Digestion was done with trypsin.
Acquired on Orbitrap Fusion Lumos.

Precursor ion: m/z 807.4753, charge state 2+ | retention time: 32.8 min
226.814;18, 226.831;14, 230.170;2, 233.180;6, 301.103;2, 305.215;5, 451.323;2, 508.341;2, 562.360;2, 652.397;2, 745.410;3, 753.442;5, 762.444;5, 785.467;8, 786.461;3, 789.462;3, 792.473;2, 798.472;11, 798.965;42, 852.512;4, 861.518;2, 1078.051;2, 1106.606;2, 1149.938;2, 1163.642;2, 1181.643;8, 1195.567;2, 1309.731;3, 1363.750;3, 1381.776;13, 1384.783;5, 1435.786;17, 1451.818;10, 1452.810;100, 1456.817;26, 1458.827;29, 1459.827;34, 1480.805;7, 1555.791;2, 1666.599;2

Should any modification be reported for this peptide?
Yes. Modification(s): a TMTpro tag on the N-terminus and a TMTpro tag on K10.

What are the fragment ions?
451.32 = y1, 508.34 = y2, 652.40 = y4, 753.44 = y5, 852.51 = y6, 562.36 = b2, 762.44 = b4, 861.52 = b5, 1106.61 = b8, 1163.64 = b9, 745.41 = b4-NH3, 798.47 = precursor-H2O²⁺, 798.97 = precursor-NH3²⁺, 305.22 = cleaved tag

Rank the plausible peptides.
[+304.2071]-TRAEVTGSGK[+304.2071] 99%

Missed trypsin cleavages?
The sequence shows 1: after R2.

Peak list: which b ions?
b2, b4, b5, b8 and b9.

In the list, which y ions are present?
y1, y2, y4, y5 and y6.

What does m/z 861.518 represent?
You are looking at b5 at m/z 861.518, which corresponds to the first 5 residues (TRAEV), charge 1+.